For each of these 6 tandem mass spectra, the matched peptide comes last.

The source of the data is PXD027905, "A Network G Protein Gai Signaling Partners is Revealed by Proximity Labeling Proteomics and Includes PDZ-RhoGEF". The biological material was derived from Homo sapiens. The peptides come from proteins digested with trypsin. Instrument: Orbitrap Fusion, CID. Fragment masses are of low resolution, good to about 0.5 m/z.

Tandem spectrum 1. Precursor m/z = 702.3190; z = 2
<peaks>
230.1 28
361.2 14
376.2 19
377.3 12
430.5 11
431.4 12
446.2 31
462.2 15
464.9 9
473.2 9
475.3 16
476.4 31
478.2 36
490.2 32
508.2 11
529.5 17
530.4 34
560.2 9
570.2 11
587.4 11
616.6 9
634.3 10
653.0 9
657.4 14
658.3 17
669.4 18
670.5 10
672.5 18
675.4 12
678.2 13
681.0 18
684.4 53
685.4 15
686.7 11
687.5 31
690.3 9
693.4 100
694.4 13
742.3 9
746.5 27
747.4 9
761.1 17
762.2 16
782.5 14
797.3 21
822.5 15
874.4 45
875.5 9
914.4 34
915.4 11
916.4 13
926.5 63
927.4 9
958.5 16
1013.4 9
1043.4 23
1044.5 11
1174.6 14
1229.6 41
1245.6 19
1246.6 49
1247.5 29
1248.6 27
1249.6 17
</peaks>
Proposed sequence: [TMT6plex]-MESGYESSER [almost certain]
Identified fragments: b1 = 361.2, a2 = 462.2, y4 = 478.2, b2 = 490.2, b4 = 634.3, precursor-H2O++ = 693.4, b5 = 797.3, y8 = 914.4, y8 isotope = 915.4, b6 = 926.5, b6 isotope = 927.4, b7 = 1013.4, y9 = 1043.4, y9 isotope = 1044.5, b9 = 1229.6

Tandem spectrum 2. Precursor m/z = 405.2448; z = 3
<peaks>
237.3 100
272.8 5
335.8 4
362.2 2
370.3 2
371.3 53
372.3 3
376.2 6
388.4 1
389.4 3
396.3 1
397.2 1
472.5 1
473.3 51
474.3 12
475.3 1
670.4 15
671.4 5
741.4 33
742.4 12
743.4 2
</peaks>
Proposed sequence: [TMT6plex]-VPDEAPK[TMT6plex] [almost certain]
Identified fragments: y2++ = 237.3, y3++ = 272.8, b4++ = 335.8, b5++ = 371.3, y1 = 376.2, y2 = 473.3, y2 isotope = 474.3, b4 = 670.4, b4 isotope = 671.4, b5 = 741.4, b5 isotope = 742.4

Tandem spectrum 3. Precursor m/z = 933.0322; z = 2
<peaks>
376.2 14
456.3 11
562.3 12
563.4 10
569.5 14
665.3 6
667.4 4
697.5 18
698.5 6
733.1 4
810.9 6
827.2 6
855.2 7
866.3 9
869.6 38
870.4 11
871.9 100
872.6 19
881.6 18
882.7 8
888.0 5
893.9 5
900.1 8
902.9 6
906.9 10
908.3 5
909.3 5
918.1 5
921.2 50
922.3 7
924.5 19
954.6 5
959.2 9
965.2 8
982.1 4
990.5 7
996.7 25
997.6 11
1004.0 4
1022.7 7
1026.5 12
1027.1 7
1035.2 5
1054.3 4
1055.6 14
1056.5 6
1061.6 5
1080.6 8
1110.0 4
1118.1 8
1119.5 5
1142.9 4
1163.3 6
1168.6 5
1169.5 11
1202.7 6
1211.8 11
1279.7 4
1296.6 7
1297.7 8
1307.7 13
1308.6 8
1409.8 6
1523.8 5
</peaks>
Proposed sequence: [TMT6plex]-LLIQLADGFC[Carbamidomethyl]EK[TMT6plex] [almost certain]
Identified fragments: y1 = 376.2, b2 = 456.3, b3 = 569.5, y3 = 665.3, b4 = 697.5, b4 isotope = 698.5, y5 = 869.6, y5 isotope = 870.4, b6 = 881.6, b6 isotope = 882.7, b7 = 996.7, b7 isotope = 997.6, y7 = 1055.6, y7 isotope = 1056.5, y8 = 1168.6, y9-NH3 = 1279.7, y9 = 1296.6, y10 = 1409.8

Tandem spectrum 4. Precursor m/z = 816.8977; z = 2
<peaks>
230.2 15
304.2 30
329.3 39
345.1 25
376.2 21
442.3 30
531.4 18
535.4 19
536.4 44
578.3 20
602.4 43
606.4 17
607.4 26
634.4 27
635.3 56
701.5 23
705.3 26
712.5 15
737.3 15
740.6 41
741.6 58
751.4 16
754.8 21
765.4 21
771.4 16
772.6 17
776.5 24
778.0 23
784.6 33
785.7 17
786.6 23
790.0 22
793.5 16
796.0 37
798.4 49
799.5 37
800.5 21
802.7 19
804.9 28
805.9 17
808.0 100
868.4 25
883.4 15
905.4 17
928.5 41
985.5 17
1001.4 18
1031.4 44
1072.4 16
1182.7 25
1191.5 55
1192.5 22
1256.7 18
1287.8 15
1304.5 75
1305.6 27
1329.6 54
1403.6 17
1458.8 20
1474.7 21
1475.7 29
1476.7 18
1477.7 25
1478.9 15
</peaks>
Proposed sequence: [TMT6plex]-VLC[Carbamidomethyl]YYGSQEER [almost certain]
Identified fragments: y2 = 304.2, b1 = 329.3, b2 = 442.3, b3 = 602.4, y6 = 705.3, b4 = 765.4, precursor-H2O++ = 808.0, y7 = 868.4, b5 = 928.5, b6 = 985.5, y8 = 1031.4, y9 = 1191.5, y9 isotope = 1192.5, y10 = 1304.5, y10 isotope = 1305.6, b9 = 1329.6, b10 = 1458.8

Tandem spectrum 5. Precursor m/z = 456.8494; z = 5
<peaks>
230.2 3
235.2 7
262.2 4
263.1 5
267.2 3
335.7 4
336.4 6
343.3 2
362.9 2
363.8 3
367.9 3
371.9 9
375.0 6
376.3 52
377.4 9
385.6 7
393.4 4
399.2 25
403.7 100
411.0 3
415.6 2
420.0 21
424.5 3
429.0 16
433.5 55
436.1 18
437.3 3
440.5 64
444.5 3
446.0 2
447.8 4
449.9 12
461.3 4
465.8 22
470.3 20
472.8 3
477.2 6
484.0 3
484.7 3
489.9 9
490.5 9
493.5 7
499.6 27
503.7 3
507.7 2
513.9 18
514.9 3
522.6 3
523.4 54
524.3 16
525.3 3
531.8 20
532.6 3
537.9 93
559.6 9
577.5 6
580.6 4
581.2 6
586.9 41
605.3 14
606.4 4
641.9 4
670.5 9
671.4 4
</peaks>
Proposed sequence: [TMT6plex]-YPDHMK[TMT6plex]QHDFFK[TMT6plex] [almost certain]
Identified fragments: b4++ = 371.9, y1 = 376.3, y1 isotope = 377.4, y7+++ = 470.3, b8+++ = 499.6, y8+++ = 513.9, y2 = 523.4, y2 isotope = 524.3, b9+++ = 537.9, y9+++ = 559.6, b10+++ = 586.9, b3 = 605.3, b3 isotope = 606.4, y3 = 670.5, y3 isotope = 671.4

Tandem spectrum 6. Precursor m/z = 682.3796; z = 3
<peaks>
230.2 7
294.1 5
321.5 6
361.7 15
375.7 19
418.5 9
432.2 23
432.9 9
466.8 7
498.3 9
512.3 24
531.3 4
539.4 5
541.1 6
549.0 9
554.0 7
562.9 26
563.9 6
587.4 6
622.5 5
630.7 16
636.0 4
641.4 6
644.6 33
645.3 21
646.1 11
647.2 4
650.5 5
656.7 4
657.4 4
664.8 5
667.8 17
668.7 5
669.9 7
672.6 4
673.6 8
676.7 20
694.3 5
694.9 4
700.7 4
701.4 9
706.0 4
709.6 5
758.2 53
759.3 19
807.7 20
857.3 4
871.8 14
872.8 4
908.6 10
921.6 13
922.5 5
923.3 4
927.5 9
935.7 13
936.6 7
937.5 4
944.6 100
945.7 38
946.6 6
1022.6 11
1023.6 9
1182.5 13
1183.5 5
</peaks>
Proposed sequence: [TMT6plex]-K[TMT6plex]YIC[Carbamidomethyl]TYINVQER [almost certain]
Identified fragments: b2++ = 375.7, y3 = 432.2, y4 = 531.3, b5++ = 562.9, b1 = 587.4, b6++ = 644.6, y5 = 645.3, y5 isotope = 646.1, precursor-H2O+++ = 676.7, b8++ = 758.2, b9++ = 807.7, b10++ = 871.8, y8 = 1022.6, y9 = 1182.5, y9 isotope = 1183.5